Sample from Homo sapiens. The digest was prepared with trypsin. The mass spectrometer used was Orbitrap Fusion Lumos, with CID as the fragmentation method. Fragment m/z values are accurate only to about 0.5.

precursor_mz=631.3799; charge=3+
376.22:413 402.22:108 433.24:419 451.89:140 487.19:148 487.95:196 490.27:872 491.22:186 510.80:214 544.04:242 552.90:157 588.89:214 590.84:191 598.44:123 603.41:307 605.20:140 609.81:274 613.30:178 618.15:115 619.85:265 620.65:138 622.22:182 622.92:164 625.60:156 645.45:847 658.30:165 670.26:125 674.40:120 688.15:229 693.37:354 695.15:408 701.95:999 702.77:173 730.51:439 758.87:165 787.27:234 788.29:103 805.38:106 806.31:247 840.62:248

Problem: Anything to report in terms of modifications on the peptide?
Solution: Yes - a TMT 6/10/11-plex tag on K2 and a TMT 6/10/11-plex tag on K13.

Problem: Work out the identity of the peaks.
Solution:
376.22  y1
433.24  y2
490.27  y3
603.41  y4
674.40  y5
552.90  b7^2+
609.81  b8^2+
645.45  b9^2+
701.95  b10^2+
730.51  b11^2+
758.87  b12^2+
625.60  precursor-H2O^3+
491.22  y3 13C

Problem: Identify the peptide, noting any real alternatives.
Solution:
#1 LK(tmt)EVLEYNAIGGK(tmt) (prob. 0.99)

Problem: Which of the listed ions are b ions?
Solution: b7, b8, b9, b10, b11 and b12.